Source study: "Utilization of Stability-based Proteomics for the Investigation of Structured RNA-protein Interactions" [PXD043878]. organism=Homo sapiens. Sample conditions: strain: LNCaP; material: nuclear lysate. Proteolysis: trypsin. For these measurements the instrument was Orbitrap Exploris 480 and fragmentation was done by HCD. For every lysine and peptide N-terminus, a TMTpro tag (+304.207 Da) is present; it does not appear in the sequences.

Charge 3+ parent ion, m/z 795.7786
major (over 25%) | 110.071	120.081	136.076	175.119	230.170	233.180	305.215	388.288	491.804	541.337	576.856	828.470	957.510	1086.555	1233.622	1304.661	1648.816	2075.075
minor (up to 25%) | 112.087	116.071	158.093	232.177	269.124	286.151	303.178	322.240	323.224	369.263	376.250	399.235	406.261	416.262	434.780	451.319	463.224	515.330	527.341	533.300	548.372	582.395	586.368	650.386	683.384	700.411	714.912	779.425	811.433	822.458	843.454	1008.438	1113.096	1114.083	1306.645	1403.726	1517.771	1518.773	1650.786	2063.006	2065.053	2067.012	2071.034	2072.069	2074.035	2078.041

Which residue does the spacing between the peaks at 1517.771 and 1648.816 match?
Gap of 131.045 observed, consistent with residue mass 131.040 for methionine (M).

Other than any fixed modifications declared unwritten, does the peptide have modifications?
None.

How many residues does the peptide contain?
Number of residues: 15.

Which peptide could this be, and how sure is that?
KMNVAFEEQNAVLQR (secure)

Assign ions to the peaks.
112.087 immonium R-NH3, 120.081 immonium F, 158.093 y1-NH3, 175.119 y1, 286.151 y2-NH3, 303.178 y2, 305.215 tag ion, 369.263 b1++, 399.235 y3-NH3, 416.262 y3, 434.780 b2++, 491.804 b3++, 515.330 y4, 541.337 b4++, 576.856 b5++, 586.368 y5, 650.386 b6++, 683.384 y6-NH3, 700.411 y6, 714.912 b7++, 828.470 y7, 957.510 y8, 1086.555 y9, 1233.622 y10, 1304.661 y11, 1403.726 y12, 1517.771 y13, 1518.773 y13 isotope, 1648.816 y14